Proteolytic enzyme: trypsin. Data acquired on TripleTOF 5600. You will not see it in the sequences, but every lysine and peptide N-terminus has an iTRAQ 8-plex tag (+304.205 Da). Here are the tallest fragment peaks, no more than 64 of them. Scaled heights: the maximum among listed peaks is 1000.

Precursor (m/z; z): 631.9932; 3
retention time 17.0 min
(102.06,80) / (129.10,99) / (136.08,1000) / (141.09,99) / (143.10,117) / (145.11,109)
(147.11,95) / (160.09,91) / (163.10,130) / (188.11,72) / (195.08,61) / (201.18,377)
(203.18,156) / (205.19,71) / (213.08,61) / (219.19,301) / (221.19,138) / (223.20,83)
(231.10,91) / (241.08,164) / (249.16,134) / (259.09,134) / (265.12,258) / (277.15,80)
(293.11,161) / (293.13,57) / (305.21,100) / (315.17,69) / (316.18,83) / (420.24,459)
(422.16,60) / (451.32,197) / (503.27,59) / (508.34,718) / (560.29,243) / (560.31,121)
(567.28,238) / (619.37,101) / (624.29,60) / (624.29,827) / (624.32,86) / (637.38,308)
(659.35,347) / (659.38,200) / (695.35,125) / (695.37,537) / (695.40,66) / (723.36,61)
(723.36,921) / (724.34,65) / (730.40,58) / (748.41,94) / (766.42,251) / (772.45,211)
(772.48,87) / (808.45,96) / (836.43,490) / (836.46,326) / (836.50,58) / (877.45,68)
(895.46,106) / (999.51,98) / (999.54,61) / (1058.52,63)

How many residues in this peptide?
Length: 11 residues.

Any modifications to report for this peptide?
Yes. Modification entry: oxidation on M2.

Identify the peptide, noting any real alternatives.
1. DM(ox)GVIYEEEGK: 99%

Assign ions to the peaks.
136.08 immonium Y; 723.36 b4; 624.29 b3; 508.34 y2; 695.37 a4; 420.24 b1; 637.38 y3; 265.12 internal YE-CO; 766.42 y4; 567.28 b2; 772.45 b5-CH4SO; 451.32 y1; 241.08 internal EE-H2O; 293.11 internal YE; 259.09 internal EE; 249.16 internal IY-CO; 895.46 y5; 619.37 y3-H2O; 999.51 b6; 748.41 y4-H2O; 231.10 internal EE-CO; 277.15 internal IY; 102.06 immonium E; 877.45 y5-H2O; 1058.52 y6; 503.27 b2-CH4SO